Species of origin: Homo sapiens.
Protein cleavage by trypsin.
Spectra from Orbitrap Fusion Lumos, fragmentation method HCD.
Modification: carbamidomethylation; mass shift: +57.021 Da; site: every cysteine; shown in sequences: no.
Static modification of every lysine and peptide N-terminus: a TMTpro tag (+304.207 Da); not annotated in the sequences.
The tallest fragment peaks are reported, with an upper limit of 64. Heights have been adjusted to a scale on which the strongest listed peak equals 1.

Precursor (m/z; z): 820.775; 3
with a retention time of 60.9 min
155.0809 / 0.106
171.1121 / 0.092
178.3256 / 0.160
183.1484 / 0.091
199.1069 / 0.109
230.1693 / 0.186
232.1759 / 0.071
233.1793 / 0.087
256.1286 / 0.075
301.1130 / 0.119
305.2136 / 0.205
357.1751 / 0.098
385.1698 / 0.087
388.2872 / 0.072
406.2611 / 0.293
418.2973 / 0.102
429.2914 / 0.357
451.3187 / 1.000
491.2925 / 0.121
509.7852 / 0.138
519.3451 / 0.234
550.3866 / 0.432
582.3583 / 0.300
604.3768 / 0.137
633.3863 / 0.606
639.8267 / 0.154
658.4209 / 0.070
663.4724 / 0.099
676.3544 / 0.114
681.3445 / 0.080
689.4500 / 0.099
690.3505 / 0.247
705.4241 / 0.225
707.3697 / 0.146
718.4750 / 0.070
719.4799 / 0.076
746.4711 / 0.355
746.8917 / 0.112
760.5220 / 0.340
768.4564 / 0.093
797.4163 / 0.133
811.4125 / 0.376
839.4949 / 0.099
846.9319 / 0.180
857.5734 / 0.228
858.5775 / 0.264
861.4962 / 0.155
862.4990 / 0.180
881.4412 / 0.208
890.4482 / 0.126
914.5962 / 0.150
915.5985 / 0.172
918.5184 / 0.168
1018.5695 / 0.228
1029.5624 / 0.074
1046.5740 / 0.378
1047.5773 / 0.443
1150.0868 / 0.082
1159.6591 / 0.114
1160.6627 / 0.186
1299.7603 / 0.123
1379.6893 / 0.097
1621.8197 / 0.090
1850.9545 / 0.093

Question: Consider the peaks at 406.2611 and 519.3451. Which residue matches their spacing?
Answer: The spacing of 113.0840 matches leucine or isoleucine (L/I), whose residue mass is 113.0841.

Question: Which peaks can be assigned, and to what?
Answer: 451.3187 is y1 +K, 582.3583 is y2 +M, 768.4564 is y4 +SV, 839.4949 is y5 +A, 406.2611 is b1 +T, 519.3451 is b2 +I, 1018.5695 is b6, 509.7852 is b6++, 639.8267 is b8++ +ME, 1379.6893 is b9 +T, 690.3505 is b9++, 746.8917 is b10++ +I, 1621.8197 is b11 +E, 811.4125 is b11++, 846.9319 is b12++ +A, 890.4482 is b13++ +S, 658.4209 is b3-NH3, 681.3445 is b9-H2O++, 881.4412 is b13-H2O++, 305.2136 is intact tag

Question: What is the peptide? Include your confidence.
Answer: TIRPMDMETIEASVMK
Chance of being right: 99%

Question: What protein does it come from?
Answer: Pyruvate dehydrogenase E1 component subunit beta, mitochondrial (PDHB, P11177), residues 270 to 285.

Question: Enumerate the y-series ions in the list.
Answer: y1, y2, y4 and y5.

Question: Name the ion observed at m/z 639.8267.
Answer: The peak at m/z 639.8267 belongs to b8++, i.e. the first 8 residues (TIRPMDME), charge 2+.

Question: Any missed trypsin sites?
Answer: None.